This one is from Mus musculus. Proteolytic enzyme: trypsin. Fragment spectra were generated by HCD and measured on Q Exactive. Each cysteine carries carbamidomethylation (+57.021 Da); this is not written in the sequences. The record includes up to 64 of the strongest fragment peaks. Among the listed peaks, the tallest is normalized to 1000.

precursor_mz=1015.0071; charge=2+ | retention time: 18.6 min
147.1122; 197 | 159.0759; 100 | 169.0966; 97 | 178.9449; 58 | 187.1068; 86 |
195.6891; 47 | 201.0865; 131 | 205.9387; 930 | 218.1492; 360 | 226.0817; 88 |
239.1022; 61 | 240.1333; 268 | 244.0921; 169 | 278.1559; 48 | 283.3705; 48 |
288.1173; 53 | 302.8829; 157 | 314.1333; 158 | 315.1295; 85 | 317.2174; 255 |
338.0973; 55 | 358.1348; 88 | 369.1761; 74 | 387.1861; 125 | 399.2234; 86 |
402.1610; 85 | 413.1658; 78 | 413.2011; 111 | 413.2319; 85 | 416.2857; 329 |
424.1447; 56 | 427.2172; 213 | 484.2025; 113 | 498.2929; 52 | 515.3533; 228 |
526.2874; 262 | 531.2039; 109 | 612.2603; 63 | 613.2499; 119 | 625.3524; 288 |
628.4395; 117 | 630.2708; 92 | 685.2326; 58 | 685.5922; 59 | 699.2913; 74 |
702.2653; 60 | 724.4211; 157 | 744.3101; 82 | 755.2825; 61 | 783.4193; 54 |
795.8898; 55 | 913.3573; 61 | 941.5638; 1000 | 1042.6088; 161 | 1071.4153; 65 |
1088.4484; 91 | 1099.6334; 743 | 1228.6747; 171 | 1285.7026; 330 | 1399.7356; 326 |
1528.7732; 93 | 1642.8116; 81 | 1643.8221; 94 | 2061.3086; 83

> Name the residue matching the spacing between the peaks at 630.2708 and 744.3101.
The peaks are 114.0393 apart, matching asparagine (N) with residue mass 114.0429.

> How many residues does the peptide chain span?
20 residues long.

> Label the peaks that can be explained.
147.1122 y1, 218.1492 y2, 317.2174 y3, 416.2857 y4, 515.3533 y5, 628.4395 y6, 941.5638 y9, 1042.6088 y10, 1099.6334 y11, 1228.6747 y12, 1285.7026 y13, 1399.7356 y14, 1528.7732 y15, 1642.8116 y16, 187.1068 b2, 387.1861 b4, 630.2708 b6, 744.3101 b7, 1088.4484 b11, 169.0966 b2-H2O, 240.1333 b3-H2O, 369.1761 b4-H2O, 484.2025 b5-NH3, 612.2603 b6-H2O, 613.2499 b6-NH3, 913.3573 b9-NH3, 1071.4153 b11-NH3, 159.0759 internal-SA, 201.0865 internal-AE, 226.0817 internal-EN-H2O, 244.0921 internal-EN, 288.1173 internal-SAE, 314.1333 internal-PSE, 315.1295 internal-AEN, 358.1348 internal-NEN, 402.1610 internal-SAEN, 427.2172 internal-PSEI, 526.2874 internal-PSEIV, 625.3524 internal-PSEIVV, 1643.8221 y16 isotope

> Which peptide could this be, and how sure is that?
VSAENENGEGTPSEIVVVAK 99%

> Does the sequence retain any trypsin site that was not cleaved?
No missed cleavages.

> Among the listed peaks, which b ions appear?
b2, b4, b6, b7 and b11.